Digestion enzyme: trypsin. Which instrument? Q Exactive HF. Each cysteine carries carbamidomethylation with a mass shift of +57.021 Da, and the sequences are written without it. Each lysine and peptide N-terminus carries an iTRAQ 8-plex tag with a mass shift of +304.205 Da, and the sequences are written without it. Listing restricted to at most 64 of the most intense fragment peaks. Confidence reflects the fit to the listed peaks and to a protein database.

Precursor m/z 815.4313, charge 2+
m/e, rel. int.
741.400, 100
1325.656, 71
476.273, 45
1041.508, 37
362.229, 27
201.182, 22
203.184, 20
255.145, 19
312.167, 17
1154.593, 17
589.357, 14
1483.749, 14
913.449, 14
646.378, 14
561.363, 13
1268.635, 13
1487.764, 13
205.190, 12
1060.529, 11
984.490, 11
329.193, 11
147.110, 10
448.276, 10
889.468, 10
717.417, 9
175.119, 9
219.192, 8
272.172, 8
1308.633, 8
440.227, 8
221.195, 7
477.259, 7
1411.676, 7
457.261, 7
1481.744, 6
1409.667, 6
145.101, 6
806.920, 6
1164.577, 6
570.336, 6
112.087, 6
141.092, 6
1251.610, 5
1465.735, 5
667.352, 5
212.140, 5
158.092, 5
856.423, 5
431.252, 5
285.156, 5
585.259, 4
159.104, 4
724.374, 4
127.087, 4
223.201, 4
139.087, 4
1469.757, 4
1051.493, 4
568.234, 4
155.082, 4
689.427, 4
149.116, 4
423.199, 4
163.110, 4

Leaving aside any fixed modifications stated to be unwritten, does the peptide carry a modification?
Yes. Mods: deamidation on N7.

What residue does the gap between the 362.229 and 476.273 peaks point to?
The gap is 114.044, which matches asparagine (N), residue mass 114.043.

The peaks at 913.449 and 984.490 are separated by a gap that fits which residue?
Taking the difference yields 71.041, in agreement with alanine (A), residue mass 71.037.

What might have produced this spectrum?
#1 GNLGAGN(+0.98)GNLQGPR	99%

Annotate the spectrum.
* 175.119 = y1
* 272.172 = y2
* 329.193 = y3
* 570.336 = y5
* 741.400 = y7
* 856.423 = y8
* 913.449 = y9
* 984.490 = y10
* 1041.508 = y11
* 1154.593 = y12
* 1268.635 = y13
* 362.229 = b1
* 476.273 = b2
* 589.357 = b3
* 646.378 = b4
* 717.417 = b5
* 889.468 = b7
* 1060.529 = b9
* 158.092 = y1-NH3
* 255.145 = y2-NH3
* 312.167 = y3-NH3
* 440.227 = y4-NH3
* 667.352 = y6-NH3
* 724.374 = y7-NH3
* 1251.610 = y13-NH3
* 448.276 = a2
* 561.363 = a3
* 689.427 = a5
* 806.920 = precursor-NH3^2+
* 127.087 = int. GP-CO
* 155.082 = int. GP
* 285.156 = int. NLG
* 112.087 = imm R-NH3

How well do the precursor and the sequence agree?
The error is -3.5 ppm, given a calculated m/z of 815.4341.

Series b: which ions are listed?
b1, b2, b3, b4, b5, b7 and b9.

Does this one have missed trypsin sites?
None.

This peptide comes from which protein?
Matrin-3 (MATR3, A0A8C2PFC6), residues 422 to 435.